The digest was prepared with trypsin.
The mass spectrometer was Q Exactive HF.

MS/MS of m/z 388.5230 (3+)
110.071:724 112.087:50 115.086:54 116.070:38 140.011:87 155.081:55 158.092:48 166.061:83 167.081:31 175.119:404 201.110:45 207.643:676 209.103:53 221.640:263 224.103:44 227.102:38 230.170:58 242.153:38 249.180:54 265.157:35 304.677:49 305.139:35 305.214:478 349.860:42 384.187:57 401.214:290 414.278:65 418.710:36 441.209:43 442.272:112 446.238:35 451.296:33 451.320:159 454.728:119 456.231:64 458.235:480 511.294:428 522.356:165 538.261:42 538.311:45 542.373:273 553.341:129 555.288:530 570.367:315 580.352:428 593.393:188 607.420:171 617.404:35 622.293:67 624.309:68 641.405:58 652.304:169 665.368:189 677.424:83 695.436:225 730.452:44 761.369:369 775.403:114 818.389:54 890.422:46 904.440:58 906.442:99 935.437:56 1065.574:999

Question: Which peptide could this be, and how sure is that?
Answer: [+304.2071]-HS[+79.9663]PGPER
Est. probability: 0.99

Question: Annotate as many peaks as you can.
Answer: y1 (175.119) | y3 (401.214) | y3^2 (201.110) | y4 (458.235) | y5 (555.288) | b1 (442.272) | b1^2 (221.640) | b2^2 (305.139) | y1-NH3 (158.092) | y3-NH3 (384.187) | y4-NH3 (441.209) | y5-NH3 (538.261) | y6-H3PO4 (624.309) | b2-H3PO4 (511.294) | b3-H3PO4^2 (304.677) | b4-H3PO4 (665.368) | b6-H3PO4^2 (446.238) | a1 (414.278) | imm. H (110.071) | imm. R-NH3 (112.087) | intact tag (305.214)